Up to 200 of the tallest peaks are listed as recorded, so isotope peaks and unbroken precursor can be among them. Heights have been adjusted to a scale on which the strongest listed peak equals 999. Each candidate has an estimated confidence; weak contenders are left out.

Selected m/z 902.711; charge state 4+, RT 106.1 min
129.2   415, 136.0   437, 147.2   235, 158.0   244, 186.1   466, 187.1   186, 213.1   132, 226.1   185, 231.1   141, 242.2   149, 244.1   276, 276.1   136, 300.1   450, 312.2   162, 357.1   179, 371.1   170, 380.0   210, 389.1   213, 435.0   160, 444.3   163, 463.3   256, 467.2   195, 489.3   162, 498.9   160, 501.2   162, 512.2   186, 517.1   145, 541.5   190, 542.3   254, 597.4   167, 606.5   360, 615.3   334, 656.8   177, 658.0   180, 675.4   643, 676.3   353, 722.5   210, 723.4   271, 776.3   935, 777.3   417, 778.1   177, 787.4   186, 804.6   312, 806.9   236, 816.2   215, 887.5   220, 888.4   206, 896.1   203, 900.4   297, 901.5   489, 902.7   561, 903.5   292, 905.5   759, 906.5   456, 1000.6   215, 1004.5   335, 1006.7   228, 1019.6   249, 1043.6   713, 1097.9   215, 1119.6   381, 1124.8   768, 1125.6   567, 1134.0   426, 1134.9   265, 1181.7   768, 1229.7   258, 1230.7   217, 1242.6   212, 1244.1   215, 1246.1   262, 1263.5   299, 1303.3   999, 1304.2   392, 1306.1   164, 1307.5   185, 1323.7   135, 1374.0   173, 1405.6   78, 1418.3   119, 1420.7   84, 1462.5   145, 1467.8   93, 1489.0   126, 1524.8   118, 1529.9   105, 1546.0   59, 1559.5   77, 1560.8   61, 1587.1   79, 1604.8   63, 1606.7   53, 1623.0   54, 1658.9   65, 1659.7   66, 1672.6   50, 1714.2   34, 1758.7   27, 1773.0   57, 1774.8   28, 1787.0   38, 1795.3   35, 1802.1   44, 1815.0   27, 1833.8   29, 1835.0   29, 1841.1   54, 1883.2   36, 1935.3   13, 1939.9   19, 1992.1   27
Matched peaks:
y1-H2O	129.2
imm Y	136.0
y1	147.2
a2	158.0
b2	186.1
y2	276.1
b3	300.1
y3-H2O	371.1
y3 or y7 2+	389.1
b4	463.3
b11 2+	615.3
y6	675.4
y6 13C	676.3
b13 2+ or y18 3+	722.5
y7	776.3
y7 13C	777.3
b7	787.4
y8-H2O	887.5
y8	905.5
y8 13C	906.5
y9	1004.5
y26 3+	1006.7
y10	1119.6
b19 2+	1124.8
y19 2+	1134.0
b11	1229.7
b11 13C	1230.7
y21-NH3 2+ or y21-H2O 2+	1246.1
Interpretation: NANYKPVLVTEITDELHFYIQDVETGTQLEK (confidence 99%)
Chemical formula: C162H251N39O54; Bonds covered: 15 of 30; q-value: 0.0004; Measured neutral mass: 3606.815 Da

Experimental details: Sample species: Xenopus laevis. Conditions of this sample: material: egg extract; extract: biotinylated H3.3 N-terminal tail peptide pull-down, streptavidin beads. The protease used was trypsin. Instrument: Orbitrap Fusion; fragmentation: HCD. Fragment m/z values are accurate only to about 0.5.